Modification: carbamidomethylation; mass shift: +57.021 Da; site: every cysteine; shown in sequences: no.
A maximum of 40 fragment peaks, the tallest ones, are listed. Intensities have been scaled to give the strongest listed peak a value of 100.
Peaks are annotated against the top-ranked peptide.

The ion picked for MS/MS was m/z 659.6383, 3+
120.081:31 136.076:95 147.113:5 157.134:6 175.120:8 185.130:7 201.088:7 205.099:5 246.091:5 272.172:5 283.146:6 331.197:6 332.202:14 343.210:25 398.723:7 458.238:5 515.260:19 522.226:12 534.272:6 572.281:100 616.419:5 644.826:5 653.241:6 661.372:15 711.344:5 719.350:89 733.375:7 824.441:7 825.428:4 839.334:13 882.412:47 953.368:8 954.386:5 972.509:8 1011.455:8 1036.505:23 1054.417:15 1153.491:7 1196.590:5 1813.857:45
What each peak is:
m/z 175.120: y1 +R
m/z 272.172: y2 +P
m/z 343.210: y3 +A
m/z 458.238: y4 +D
m/z 515.260: y5 +G
m/z 572.281: y6 +G
m/z 719.350: y7 +F
m/z 882.412: y8 +Y
m/z 1011.455: y9 +E
m/z 201.088: internal AE
m/z 205.099: internal FG
m/z 120.081: Imm-F
m/z 136.076: Imm-Y
Potential peptides:
#1 FQGSTSISSAEYFGGDAPR (98%)
Chemical formula: C86H125N23O31; Calculated monoisotopic mass: 1975.8912 Da; Precursor error: +1.0 ppm; Intensity explained: 63%; Source protein: ADP-ribosylation factor GTPase-activating protein 3 (LOC113500324, A0A7E5W8B3); Residues: 425-443; Protein's organism: Trichoplusia ni; Order taken from the database: F1-A10

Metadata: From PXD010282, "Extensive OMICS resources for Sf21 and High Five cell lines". The study covers Spodoptera frugiperda and Trichoplusia ni. enzyme=trypsin. Charge deconvolution was applied to those fragments whose charge was readable.